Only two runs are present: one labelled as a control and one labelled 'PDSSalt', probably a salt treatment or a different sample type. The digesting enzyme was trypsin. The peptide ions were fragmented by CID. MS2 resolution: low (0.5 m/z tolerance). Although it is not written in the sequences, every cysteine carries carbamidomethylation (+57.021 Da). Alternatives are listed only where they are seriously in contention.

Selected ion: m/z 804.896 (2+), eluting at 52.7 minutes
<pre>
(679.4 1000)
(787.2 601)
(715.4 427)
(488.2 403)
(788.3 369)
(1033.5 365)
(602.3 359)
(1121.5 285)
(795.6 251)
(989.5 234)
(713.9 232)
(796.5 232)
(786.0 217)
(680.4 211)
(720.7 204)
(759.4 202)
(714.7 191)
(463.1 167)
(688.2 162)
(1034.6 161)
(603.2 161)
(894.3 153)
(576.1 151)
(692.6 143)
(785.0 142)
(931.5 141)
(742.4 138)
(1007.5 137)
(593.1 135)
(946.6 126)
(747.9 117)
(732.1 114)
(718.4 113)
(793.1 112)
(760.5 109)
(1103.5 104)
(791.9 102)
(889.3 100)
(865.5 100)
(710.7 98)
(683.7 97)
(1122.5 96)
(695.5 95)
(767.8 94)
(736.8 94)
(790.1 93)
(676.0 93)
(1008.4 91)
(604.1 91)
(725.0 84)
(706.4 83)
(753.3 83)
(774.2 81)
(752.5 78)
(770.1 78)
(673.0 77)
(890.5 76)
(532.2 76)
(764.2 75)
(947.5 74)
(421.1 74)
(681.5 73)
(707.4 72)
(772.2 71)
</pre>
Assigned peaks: 488.2 y4; 602.3 y5; 715.4 y6; 889.3 y8; 1033.5 y10; 463.1 b4; 576.1 b5; 894.3 b9; 1007.5 b10; 1121.5 b11; 989.5 b10-H2O; 1103.5 b11-H2O; 603.2 y5 isotope; 1008.4 b10 isotope; 1034.6 y10 isotope; 1122.5 b11 isotope
Best hit: AYLDISGSSINPSER, probability 99%
PTMs: none
Calculated monoisotopic mass: 1607.7791 Da
Matched intensity: 32%
Bond coverage: 6 of 14
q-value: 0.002
Residues the ladder does not order: A1-D4, S6-G7, P12-R15